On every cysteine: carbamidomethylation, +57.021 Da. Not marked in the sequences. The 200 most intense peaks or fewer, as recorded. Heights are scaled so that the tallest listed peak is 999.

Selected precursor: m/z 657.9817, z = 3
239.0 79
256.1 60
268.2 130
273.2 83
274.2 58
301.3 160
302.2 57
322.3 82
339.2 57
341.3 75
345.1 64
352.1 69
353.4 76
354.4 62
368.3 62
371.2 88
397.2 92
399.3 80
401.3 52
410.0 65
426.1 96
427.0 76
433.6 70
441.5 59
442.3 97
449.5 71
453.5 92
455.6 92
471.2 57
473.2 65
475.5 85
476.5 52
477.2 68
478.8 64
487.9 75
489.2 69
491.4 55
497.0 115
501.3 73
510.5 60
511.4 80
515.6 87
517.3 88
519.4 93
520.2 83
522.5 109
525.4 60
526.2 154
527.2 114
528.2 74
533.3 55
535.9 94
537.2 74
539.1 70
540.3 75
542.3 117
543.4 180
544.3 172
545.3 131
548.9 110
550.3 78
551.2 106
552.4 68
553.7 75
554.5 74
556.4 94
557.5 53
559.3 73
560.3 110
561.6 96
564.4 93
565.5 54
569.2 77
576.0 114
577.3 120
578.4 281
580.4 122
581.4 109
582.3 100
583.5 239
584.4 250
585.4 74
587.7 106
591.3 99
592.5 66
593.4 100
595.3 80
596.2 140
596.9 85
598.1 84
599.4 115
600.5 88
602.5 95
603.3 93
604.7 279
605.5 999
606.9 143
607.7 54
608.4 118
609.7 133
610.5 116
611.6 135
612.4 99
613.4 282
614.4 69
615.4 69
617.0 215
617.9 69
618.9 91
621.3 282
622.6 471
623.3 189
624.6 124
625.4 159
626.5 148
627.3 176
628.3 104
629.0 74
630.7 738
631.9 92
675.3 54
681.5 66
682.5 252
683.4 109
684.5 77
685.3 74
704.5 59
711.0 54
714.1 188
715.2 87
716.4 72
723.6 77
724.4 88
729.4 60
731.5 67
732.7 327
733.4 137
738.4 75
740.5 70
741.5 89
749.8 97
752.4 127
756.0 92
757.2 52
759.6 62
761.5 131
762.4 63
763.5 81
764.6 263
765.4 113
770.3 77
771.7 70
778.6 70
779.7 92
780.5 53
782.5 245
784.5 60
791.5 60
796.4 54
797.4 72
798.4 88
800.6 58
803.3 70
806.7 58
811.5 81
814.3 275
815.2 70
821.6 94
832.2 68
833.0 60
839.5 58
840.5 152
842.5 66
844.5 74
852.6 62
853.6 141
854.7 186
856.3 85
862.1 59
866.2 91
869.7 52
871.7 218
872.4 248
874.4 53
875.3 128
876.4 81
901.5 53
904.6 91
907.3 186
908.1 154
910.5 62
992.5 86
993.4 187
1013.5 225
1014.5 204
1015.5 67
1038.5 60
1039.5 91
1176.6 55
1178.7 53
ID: GTADVTHDLQEM(+15.99)K(+4.03)EESR(+6.02) [85%]
PTMs: oxidation on M12, a SILAC label on K13 and a heavy SILAC label on R17
Theoretical neutral mass: 1970.9249 Da
Matched intensity: 8%
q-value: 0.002
Protein match: Solute carrier family 2, facilitated glucose transporter member 1 (SLC2A1, P11166)
Organism: Homo sapiens
Identified fragments: 268.2 -> y2, 345.1 -> b4, 397.2 -> y3, 526.2 -> y4, 584.4 -> b11²⁺, 605.5 -> y15³⁺, 797.4 -> b8, 910.5 -> b9, 1038.5 -> b10

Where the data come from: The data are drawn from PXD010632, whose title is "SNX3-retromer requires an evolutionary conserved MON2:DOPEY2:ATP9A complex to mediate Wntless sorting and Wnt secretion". The sample was taken from Homo sapiens. Recorded for this sample: strain: RPE-1; material: cell lysate; extract: GFP nanotrap immunoprecipitation; silac channels: GFP (light), GFP-SNX3 (medium), GFP-SNX12 (heavy). Digestion: trypsin. Spectra from LTQ Orbitrap Velos, fragmentation method CID. Low-resolution MS/MS; allow 0.5 m/z on fragment masses.